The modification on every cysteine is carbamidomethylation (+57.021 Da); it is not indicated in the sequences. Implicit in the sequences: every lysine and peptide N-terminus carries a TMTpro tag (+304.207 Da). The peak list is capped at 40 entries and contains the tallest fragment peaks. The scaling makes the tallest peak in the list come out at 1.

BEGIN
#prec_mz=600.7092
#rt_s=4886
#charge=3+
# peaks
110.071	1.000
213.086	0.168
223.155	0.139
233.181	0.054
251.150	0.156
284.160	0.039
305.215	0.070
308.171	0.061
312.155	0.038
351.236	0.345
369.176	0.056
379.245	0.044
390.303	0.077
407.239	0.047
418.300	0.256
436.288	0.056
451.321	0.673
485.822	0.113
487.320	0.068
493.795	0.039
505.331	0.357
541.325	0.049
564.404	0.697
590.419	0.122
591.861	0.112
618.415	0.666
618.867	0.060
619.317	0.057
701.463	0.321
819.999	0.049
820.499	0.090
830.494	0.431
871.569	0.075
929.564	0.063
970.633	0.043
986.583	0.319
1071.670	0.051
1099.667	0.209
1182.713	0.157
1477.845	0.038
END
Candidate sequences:
1. ISIPDVGLHLK (good)
Calculated mass: 1799.1166 Da
Mass error: -6.0 ppm
Explained intensity: 95%
Protein: Neuroblast differentiation-associated protein AHNAK (AHNAK, Q09666)
Location: 1451-1461
Species: Homo sapiens
Precursor neutral mass: 1799.106 Da
Explained peaks: 110.07 H immonium | 213.09 PD internal | 223.16 LH-CO internal | 251.15 LH internal | 305.22 tag ion | 308.17 GLH internal | 312.16 PDV internal | 351.24 y(3)++ | 369.18 PDVG internal | 390.30 a(1) | 407.24 VGLH internal | 418.30 b(1) | 436.29 y(5)++ | 451.32 y(1) | 485.82 y(6)++ | 487.32 b(2)-H2O | 505.33 b(2) | 564.40 y(2) | 590.42 a(3) | 591.86 y(8)++ | 618.42 b(3) | 618.87 b(9)++ | 619.32 PDVGLH internal | 701.46 y(3) | 830.49 b(5) | 871.57 y(5) | 929.56 b(6) | 970.63 y(6) | 986.58 b(7) | 1071.67 a(8) | 1099.67 b(8) | 1182.71 y(8)

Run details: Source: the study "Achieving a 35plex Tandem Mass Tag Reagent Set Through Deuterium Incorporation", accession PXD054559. The sample was prepared from Homo sapiens. Conditions of this sample: material: cells. The digestion used trypsin. MS2 fragmentation method: HCD.